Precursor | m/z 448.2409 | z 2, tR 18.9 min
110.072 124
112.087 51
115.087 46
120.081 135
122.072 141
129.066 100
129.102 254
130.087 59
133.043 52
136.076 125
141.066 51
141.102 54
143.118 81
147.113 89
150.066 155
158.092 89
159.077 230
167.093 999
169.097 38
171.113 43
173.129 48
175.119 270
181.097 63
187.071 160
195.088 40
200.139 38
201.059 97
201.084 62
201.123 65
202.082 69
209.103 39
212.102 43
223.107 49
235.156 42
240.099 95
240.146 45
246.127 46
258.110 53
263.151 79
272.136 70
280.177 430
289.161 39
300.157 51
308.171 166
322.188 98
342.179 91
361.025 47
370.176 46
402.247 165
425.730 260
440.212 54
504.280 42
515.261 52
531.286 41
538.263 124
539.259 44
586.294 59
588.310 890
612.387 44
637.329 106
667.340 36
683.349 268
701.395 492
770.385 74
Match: [Carbamidomethyl]-HLGEIGGR [55%]; or H[Carbamidomethyl]LGEIGGR [30%]
Source protein: Apolipophorin (GEV33_014302, A0A8J6LD42)
Protein positions: 2463-2470
Organism: Tenebrio molitor
Observed mass: 894.467 Da
Ion assignments (top candidate): 175.119 = y1; 289.161 = y3; 402.247 = y4; 531.286 = y5; 588.310 = y6; 701.395 = y7; 195.088 = b1; 308.171 = b2; 158.092 = y1-NH3; 272.136 = y3-NH3; 167.093 = a1; 280.177 = a2; 143.118 = int(LG-CO); 159.077 = int(GE-CO); 171.113 = int(LG); 187.071 = int(GE); 300.157 = int(LGE); 110.072 = H immonium; 112.087 = R-NH3 immonium

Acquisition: The origin of the sample is Tenebrio molitor. Conditions of this sample: material: ovary; time: 1 days post-eclosion. The enzyme used for digestion was trypsin. Instrument: Q Exactive HF; fragmentation: HCD.